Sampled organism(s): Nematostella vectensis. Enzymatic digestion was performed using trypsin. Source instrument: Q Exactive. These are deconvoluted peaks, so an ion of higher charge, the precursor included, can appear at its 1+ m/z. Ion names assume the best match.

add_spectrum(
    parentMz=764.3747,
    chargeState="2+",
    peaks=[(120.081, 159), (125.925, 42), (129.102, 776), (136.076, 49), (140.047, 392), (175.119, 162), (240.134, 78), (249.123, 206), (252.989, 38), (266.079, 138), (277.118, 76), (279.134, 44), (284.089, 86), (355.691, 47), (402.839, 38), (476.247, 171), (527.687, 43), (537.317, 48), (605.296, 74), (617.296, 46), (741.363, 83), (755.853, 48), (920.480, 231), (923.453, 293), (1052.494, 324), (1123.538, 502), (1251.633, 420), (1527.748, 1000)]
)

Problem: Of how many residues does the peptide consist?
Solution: Length: 13 residues.

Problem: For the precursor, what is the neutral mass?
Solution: It comes to 1526.735 Da, via (m/z − 1.00728) × 2.

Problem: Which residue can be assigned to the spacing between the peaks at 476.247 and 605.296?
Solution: A residue mass of 129.043, that of glutamate (E), matches the observed gap of 129.049.

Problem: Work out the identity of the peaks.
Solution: 175.119 y1 +R, 537.317 y4 +SFK, 923.453 y8, 1052.494 y9 +E, 1123.538 y10 +A, 1251.633 y11 +K, 277.118 b2 +FE, 476.247 b4 +KA, 605.296 b5 +E, 249.123 a2, 755.853 p-NH3(2+), 1527.748 p, 120.081 imm(F)

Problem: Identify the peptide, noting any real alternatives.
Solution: FEKAEGEAESFKR
Confidence in the match: 99%
Lower-ranked matches: none close

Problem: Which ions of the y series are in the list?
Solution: y1, y4, y8, y9, y10 and y11.

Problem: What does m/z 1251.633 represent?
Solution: The ion y11 accounts for m/z 1251.633: the last 11 residues (KAEGEAESFKR), charge 1+.